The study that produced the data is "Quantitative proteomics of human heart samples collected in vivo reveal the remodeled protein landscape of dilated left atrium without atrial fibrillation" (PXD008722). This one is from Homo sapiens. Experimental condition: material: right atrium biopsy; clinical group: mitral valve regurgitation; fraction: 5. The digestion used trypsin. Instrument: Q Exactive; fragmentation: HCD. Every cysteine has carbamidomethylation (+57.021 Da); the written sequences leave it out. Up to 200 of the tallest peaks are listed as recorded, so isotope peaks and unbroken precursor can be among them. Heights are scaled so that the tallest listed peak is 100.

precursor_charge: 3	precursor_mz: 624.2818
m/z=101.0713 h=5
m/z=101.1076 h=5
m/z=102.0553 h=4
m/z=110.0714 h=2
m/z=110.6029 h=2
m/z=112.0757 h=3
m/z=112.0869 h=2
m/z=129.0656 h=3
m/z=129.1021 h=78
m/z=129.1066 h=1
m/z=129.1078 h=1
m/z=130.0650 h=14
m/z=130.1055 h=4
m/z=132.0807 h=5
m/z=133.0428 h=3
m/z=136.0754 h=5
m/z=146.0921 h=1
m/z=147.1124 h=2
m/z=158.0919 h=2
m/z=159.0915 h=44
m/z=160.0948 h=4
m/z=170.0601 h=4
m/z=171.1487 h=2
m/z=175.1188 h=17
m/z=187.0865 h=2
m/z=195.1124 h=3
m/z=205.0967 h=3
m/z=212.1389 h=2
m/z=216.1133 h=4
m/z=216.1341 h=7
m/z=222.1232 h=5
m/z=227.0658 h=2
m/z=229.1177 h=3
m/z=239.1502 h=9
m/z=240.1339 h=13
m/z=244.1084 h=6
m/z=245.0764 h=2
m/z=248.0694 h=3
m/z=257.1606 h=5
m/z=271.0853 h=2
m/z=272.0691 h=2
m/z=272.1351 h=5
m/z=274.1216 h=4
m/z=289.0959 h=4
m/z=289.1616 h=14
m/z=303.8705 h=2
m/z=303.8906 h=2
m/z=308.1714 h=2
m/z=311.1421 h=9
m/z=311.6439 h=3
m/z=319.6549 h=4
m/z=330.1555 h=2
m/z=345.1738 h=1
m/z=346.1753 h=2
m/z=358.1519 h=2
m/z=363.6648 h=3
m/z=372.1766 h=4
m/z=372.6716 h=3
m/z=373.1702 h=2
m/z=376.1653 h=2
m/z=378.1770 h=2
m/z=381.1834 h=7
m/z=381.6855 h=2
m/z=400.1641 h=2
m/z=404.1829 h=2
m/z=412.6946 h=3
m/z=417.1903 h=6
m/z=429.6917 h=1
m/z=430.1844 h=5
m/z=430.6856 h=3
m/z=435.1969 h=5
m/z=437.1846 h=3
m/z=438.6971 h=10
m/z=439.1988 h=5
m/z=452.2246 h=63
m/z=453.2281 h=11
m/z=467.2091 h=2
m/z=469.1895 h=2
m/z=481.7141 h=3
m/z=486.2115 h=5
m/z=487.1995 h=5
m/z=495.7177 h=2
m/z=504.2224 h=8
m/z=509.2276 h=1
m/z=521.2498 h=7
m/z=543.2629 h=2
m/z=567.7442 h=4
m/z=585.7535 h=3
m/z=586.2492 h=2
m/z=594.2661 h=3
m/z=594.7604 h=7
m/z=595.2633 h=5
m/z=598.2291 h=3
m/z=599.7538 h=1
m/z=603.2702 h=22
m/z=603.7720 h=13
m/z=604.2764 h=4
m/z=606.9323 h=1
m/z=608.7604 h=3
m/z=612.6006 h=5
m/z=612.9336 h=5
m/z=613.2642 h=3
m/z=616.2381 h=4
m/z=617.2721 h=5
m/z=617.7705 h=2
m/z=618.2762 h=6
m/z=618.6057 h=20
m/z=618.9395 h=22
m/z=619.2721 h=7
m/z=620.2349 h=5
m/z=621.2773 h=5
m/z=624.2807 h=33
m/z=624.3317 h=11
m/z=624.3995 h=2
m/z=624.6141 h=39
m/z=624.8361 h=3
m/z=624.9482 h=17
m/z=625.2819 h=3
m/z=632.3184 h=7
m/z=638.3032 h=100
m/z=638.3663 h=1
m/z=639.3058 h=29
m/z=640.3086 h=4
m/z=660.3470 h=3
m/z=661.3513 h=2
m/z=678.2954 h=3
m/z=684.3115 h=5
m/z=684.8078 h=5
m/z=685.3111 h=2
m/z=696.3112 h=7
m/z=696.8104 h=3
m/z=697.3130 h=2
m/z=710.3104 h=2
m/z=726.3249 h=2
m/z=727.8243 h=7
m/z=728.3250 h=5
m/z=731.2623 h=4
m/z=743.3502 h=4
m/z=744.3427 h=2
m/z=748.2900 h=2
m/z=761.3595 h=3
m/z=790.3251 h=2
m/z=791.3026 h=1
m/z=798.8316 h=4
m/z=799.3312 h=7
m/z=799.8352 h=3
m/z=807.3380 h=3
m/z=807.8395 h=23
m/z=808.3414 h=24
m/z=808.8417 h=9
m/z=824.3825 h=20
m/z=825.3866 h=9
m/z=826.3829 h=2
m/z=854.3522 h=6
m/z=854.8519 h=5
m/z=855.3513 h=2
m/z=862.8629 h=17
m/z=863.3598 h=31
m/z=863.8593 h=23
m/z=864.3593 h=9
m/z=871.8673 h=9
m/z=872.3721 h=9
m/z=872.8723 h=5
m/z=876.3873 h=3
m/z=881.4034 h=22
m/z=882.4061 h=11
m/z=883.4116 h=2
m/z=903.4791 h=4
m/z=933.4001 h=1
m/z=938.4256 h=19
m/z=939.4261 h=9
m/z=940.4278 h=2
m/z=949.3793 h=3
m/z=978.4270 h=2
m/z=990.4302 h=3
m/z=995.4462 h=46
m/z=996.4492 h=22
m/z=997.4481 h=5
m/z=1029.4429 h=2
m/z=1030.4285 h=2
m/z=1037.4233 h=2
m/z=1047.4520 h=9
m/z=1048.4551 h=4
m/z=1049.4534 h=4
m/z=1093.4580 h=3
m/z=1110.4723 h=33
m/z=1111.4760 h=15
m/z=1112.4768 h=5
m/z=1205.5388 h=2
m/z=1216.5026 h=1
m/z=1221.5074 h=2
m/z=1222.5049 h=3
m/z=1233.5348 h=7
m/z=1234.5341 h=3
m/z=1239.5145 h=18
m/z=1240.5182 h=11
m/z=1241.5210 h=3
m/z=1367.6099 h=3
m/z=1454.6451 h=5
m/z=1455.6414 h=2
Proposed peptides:
1) KQCSKEDGGGWWYNR	99%
Chemical formula: C81H115N25O25S
Explained intensity: 77%
Cleavages seen: 14 of 14
Residues the ladder does not order: none
Assigned peaks: immonium Q at 101.0713; a(1) at 101.1076; immonium E at 102.0553; immonium R-NH3 at 112.0869; immonium C(cam) at 133.0428; immonium Y at 136.0754; y(1)-NH3 at 158.0919; immonium W at 159.0915; immonium W+i at 160.0948; y(1) at 175.1188; internal GW-CO at 216.1133; internal SK at 216.1341; internal ED-H2O at 227.0658; b(2)-H2O at 239.1502; b(2)-NH3 at 240.1339; internal GW at 244.1084; internal ED at 245.0764; internal CS at 248.0694; b(2) at 257.1606; y(2)-NH3 at 272.1351; internal QC at 289.0959; y(2) at 289.1616; y(4)-NH3²⁺ at 311.1421; y(4)-NH3²⁺+i at 311.6439; y(4)²⁺ at 319.6549; internal SKE at 345.1738; internal GGGW at 358.1519; b(6)-H2O²⁺ at 372.1766; b(6)-NH3²⁺ at 372.6716; internal KED at 373.1702; internal CSK at 376.1653; b(6)²⁺ at 381.1834; b(6)²⁺+i at 381.6855; b(3)-NH3 at 400.1641; y(5)-NH3²⁺ at 404.1829; y(5)²⁺ at 412.6946; b(3) at 417.1903; b(7)-H2O²⁺ at 429.6917; b(7)-NH3²⁺ at 430.1844; b(7)-NH3²⁺+i at 430.6856; y(3)-NH3 at 435.1969; b(7)²⁺ at 438.6971; b(7)²⁺+i at 439.1988; y(3) at 452.2246; y(3)+i at 453.2281; b(8)²⁺ at 467.2091; b(4)-H2O at 486.2115; b(4)-NH3 at 487.1995; b(9)²⁺ at 495.7177; b(4) at 504.2224; b(11)-NH3²⁺ at 608.7604; b(11)²⁺ at 617.2721; b(11)²⁺+i at 617.7705; prec-H2O³⁺ at 618.2762; prec-NH3³⁺ at 618.6057; prec-NH3³⁺+i at 618.9395; prec-NH3³⁺+2i at 619.2721; y(4)-NH3 at 621.2773; prec³⁺ at 624.2807; prec³⁺+i at 624.6141; prec³⁺+2i at 624.9482; prec³⁺+3i at 625.2819; b(5) at 632.3184; y(4) at 638.3032; y(4)+i at 639.3058; y(4)+2i at 640.3086; y(11)²⁺ at 684.3115; y(11)²⁺+i at 684.8078; y(11)²⁺+2i at 685.3111; b(12)²⁺ at 710.3104; y(12)²⁺ at 727.8243; y(12)²⁺+i at 728.3250; b(6)-H2O at 743.3502; b(6) at 761.3595; y(13)-H2O²⁺ at 798.8316; y(13)-NH3²⁺ at 799.3312; y(13)-NH3²⁺+i at 799.8352; y(13)²⁺ at 807.8395; y(13)²⁺+i at 808.3414; y(13)²⁺+2i at 808.8417; y(5) at 824.3825; y(5)+i at 825.3866; y(5)+2i at 826.3829; y(14)-H2O²⁺ at 862.8629; y(14)-NH3²⁺ at 863.3598; y(14)-NH3²⁺+i at 863.8593; y(14)-NH3²⁺+2i at 864.3593; y(14)²⁺ at 871.8673; y(14)²⁺+i at 872.3721; y(14)²⁺+2i at 872.8723; b(7) at 876.3873; y(6) at 881.4034; y(6)+i at 882.4061; y(6)+2i at 883.4116; b(8) at 933.4001; y(7) at 938.4256; y(7)+i at 939.4261; y(7)+2i at 940.4278; y(8)-NH3 at 978.4270; b(9) at 990.4302; y(8) at 995.4462; y(8)+i at 996.4492; y(8)+2i at 997.4481; b(10)-H2O at 1029.4429; b(10)-NH3 at 1030.4285; b(10) at 1047.4520; b(10)+i at 1048.4551; b(10)+2i at 1049.4534; y(9) at 1110.4723; y(9)+i at 1111.4760; y(9)+2i at 1112.4768; a(11) at 1205.5388; b(11)-NH3 at 1216.5026; y(10)-H2O at 1221.5074; y(10)-H2O+i at 1222.5049; b(11) at 1233.5348; b(11)+i at 1234.5341; y(10) at 1239.5145; y(10)+i at 1240.5182; y(10)+2i at 1241.5210; y(11) at 1367.6099; y(12) at 1454.6451; y(12)+i at 1455.6414